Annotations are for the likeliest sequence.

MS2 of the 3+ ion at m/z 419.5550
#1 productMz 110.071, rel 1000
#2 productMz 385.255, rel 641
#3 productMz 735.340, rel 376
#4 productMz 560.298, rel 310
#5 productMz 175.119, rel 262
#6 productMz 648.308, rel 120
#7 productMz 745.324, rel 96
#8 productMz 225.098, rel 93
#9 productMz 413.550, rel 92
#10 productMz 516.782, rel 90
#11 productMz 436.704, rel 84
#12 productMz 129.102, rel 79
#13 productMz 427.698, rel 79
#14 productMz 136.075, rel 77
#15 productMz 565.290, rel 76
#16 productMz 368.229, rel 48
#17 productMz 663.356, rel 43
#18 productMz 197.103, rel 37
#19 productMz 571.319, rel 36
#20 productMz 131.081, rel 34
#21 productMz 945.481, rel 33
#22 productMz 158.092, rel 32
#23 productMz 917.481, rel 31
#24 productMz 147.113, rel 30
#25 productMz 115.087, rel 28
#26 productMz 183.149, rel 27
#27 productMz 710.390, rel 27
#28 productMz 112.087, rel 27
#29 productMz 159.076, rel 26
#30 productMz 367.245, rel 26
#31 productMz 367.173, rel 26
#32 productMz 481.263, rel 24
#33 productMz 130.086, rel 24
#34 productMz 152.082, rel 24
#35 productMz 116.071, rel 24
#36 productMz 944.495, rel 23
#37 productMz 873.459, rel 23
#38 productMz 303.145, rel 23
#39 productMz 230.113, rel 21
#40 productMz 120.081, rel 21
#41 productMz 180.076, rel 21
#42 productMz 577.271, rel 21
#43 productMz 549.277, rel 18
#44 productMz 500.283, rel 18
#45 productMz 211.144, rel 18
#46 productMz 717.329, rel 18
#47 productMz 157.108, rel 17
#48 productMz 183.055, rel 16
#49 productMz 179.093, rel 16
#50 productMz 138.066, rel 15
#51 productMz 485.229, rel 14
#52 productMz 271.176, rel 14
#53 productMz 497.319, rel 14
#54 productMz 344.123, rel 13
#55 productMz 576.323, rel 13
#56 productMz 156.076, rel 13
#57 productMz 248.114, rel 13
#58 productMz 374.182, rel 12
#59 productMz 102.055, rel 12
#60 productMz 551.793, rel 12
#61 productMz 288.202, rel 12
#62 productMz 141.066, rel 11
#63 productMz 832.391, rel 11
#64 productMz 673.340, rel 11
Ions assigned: {"y1 +R": 175.12, "y2 +L": 288.20, "y3 +P": 385.26, "y4 +D": 500.28, "y5 +A": 571.32, "y8^2 +AYR": 481.26, "y9^2 +A": 516.78, "y10^2 +S": 560.30, "b2 +HS": 225.10, "b4 +AA": 367.17, "b8^2": 436.70, "b9^2 +P": 485.23, "y1-H2O": 157.11, "y1-NH3": 158.09, "y2-NH3": 271.18, "y3-H2O": 367.25, "y3-NH3": 368.23, "y6-NH3": 710.39, "y7-NH3": 873.46, "y8-NH3": 944.50, "b8-H2O^2": 427.70, "a2": 197.10, "parent-H2O^3": 413.55, "int(SA-CO)": 131.08, "int(SA-H2O)": 141.07, "int(SA)": 159.08, "int(PL-CO)": 183.15, "int(PL)": 211.14, "int(SAA)": 230.11, "immonium H": 110.07, "immonium R-NH3": 112.09, "immonium Y": 136.08}
ID: HSAAYRADPLR
Probability: 0.99
Not ruled out: -
Calculated monoisotopic mass: 1255.6422 Da
Precursor error: +0.8 ppm
Explained intensity: 72%
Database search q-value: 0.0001
From protein: FUN14 domain-containing protein 2 (FUNDC2, Q9BWH2)
Organism: Homo sapiens
Measured neutral mass: 1255.643 Da
Residues whose order the peaks leave open: Y5-R6

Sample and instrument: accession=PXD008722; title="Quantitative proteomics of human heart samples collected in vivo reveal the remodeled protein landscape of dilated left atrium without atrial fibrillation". Material from Homo sapiens was analysed. Sample conditions: material: right atrium biopsy; clinical group: mitral valve regurgitation; fraction: 2. Protease: trypsin. The peptide ions were fragmented by HCD; the mass spectrometer was Q Exactive.